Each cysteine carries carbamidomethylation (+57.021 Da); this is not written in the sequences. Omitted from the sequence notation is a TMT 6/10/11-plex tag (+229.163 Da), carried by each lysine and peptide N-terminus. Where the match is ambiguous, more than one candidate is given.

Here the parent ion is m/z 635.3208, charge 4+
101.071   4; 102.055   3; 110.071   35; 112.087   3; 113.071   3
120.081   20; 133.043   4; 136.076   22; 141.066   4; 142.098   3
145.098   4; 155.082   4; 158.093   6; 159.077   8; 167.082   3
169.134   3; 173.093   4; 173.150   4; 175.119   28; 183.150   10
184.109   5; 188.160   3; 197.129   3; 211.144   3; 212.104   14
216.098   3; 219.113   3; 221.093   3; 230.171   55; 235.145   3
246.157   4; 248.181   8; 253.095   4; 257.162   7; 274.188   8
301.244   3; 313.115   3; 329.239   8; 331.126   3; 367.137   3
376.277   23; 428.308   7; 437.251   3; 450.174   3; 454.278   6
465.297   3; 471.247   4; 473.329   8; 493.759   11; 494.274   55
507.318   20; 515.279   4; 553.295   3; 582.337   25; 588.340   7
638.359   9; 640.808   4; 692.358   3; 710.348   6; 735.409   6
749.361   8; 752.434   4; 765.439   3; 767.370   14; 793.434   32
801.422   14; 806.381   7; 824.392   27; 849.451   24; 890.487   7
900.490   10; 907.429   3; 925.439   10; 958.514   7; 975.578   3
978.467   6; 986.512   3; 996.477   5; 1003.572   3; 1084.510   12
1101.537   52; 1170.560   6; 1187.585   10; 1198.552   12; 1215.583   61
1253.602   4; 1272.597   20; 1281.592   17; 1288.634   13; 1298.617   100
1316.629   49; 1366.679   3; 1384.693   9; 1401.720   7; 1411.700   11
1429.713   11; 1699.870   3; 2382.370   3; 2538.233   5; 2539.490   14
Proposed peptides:
* VVCFNHDNTLLATGGTDGYVR | 0.99
PTMs: only the fixed ones
Molecular formula: C107[13C]4H173N30[15N]O35S
Theoretical neutral mass: 2537.2536 Da
Explained intensity: 69%
Bonds covered: 19 of 20
From protein: Guanine nucleotide-exchange factor SEC12 (PREB, Q9HCU5)
Species: Homo sapiens
Measured neutral mass: 2537.254 Da
Residues whose order the peaks leave open: T16-D17
Fragment matches: 110.07 (immonium H) | 112.09 (immonium R-NH3) | 120.08 (immonium F) | 133.04 (immonium C(cam)) | 136.08 (immonium Y) | 141.07 (internal TG-H2O) | 145.10 (internal AT-CO) | 155.08 (internal AT-H2O) | 158.09 (y1-NH3) | 159.08 (internal TG) | 173.09 (internal AT) | 175.12 (y1) | 216.10 (internal NT) | 221.09 (internal GY) | 230.17 (cleaved tag) | 253.10 (internal HD) | 257.16 (y2-NH3) | 274.19 (y2) | 301.24 (a1) | 313.12 (internal DNT-H2O) | 329.24 (b1) | 331.13 (internal DNT) | 367.14 (internal NHD) | 428.31 (b2) | 437.25 (y3) | 493.76 (b6^2) | 494.27 (y4) | 588.34 (b3) | 710.35 (y6) | 735.41 (b4) | 749.36 (y7-H2O) | 767.37 (y7) | 806.38 (y8-H2O) | 824.39 (y8) | 849.45 (b5) | 907.43 (y9-H2O) | 925.44 (y9) | 958.51 (a6) | 978.47 (y10-H2O) | 986.51 (b6) | 996.48 (y10) | 1084.51 (b7-NH3) | 1101.54 (b7) | 1187.59 (a8) | 1198.55 (b8-NH3) | 1215.58 (b8) | 1288.63 (a9) | 1298.62 (b9-H2O) | 1316.63 (b9) | 1401.72 (a10) | 1411.70 (b10-H2O) | 1429.71 (b10)

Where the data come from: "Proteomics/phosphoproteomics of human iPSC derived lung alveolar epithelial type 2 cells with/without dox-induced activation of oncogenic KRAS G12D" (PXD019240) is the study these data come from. Species: Homo sapiens. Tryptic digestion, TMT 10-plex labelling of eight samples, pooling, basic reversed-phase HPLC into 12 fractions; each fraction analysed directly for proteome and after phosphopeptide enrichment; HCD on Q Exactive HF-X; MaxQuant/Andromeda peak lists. Sample conditions: strain: iPSC line with NKX2-1 GFP and SFTPC tdTomato reporters; material: iPSC-derived alveolar epithelial type 2 cells; genotype: doxycycline-inducible KRAS G12D in AAVS1; extract: whole proteome; tmt mix: doxycycline vs vehicle. The digest was prepared with trypsin. Recorded on Q Exactive HF-X. Multiply charged fragments may be listed at their singly charged m/z, since the data were charge-deconvoluted.